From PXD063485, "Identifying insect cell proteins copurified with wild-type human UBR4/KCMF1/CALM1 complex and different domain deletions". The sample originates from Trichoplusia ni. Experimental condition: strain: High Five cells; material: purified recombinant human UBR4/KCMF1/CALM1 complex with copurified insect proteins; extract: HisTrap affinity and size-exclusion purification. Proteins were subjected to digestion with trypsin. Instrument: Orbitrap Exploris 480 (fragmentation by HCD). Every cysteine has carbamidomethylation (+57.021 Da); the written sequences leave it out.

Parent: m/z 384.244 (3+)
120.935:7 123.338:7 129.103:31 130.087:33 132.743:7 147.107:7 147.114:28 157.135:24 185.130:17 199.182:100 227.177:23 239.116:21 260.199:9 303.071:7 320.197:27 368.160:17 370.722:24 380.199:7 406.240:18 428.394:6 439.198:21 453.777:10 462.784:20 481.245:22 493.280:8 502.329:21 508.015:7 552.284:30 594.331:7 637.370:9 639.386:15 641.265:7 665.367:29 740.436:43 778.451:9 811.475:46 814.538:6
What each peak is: y1-18 129.103, y1-17 130.087, y1 147.114, int. LA-28 157.135, int. LA 185.130, a2 199.182, b2 227.177, int. TH 239.116, y2 260.199, y5^2+ 320.197, int. THE 368.160, y6^2+ 370.722, int. HEL 380.199, y7^2+ 406.240, int. ATHE 439.198, y8-18^2+ 453.777, y8^2+ 462.784, int. THEL 481.245, int. HELL 493.280, y4 502.329, y5 639.386, y6 740.436, b7 778.451, y7 811.475
Proposed sequence: LLLATHELLK
How sure: 0.99
Share of listed intensity explained: 81%
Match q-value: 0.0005
Taxon: Trichoplusia ni
Neutral mass: 1149.710 Da